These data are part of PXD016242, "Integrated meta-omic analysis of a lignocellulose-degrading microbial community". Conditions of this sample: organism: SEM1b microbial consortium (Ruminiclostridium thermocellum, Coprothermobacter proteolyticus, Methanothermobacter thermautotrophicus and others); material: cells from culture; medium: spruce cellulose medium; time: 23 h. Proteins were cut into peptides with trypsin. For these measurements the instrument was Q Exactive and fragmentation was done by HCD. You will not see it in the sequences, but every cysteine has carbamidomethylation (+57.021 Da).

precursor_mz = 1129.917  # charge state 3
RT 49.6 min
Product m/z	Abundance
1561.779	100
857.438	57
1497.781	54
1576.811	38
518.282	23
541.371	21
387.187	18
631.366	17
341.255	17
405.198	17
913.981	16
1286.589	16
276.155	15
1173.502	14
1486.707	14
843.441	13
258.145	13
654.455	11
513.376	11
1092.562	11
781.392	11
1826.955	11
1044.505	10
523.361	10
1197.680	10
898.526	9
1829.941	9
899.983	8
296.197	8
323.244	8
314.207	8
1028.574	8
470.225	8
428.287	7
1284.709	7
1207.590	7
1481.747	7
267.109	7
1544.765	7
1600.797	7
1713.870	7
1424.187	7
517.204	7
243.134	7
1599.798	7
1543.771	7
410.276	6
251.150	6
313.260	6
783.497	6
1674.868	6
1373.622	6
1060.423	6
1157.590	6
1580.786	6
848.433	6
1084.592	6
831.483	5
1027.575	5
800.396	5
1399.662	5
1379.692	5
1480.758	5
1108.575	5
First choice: KVLSILEDEGLSYEHIPSGIDNM(ox)SIIIEQ(deam)K
Confidence in the match: 99%
Chemical formula: C149H243N35O52S
Calculated monoisotopic mass: 3386.7167 Da
Explained intensity: 81%
Bonds covered: 21 of 29
Protein: Aspartokinase (Cthe_1375, A3DF78)
Organism: Acetivibrio thermocellus
Order not shown by the fragments: K1-V2, Y13-E14, P17-I20, N22-M23, S24-I25, Q29-K30
Fragment assignments: y2 +Q(deam)K = 276.155; y3 +E = 405.198; y4 +I = 518.282; y5 +I = 631.366; y7 +SI = 831.483; y9 +NM(ox) = 1092.562; y10 +D = 1207.590; y14 = 1561.779; y14++ = 781.392; y15 +I = 1674.868; y25++ = 1424.187; y28++ +LSI = 1580.786; b3 +KVL = 341.255; b4 +S = 428.287; b5 +I = 541.371; b6 +L = 654.455; b7 +E = 783.497; b8 +D = 898.526; b9 +E = 1027.575; b10 +G = 1084.592; b11 +L = 1197.680; b12 +S = 1284.709; b14 +YE = 1576.811; b15 +H = 1713.870; b15++ = 857.438; b16 +I = 1826.955; b16++ = 913.981; y2-H2O = 258.145; y3-H2O = 387.187; y14-CH4SO = 1497.781; y14-H2O = 1543.771; y14-NH3 = 1544.765; b3-H2O = 323.244; b4-H2O = 410.276; b5-H2O = 523.361; b15-H2O++ = 848.433; a3 = 313.260; a5 = 513.376; precursor-CH4SO+++ = 1108.575; int LE = 243.134; int HI = 251.150; int EH = 267.109; int LSI-H2O = 296.197; int LSI = 314.207; int PSGID = 470.225; int SYEH = 517.204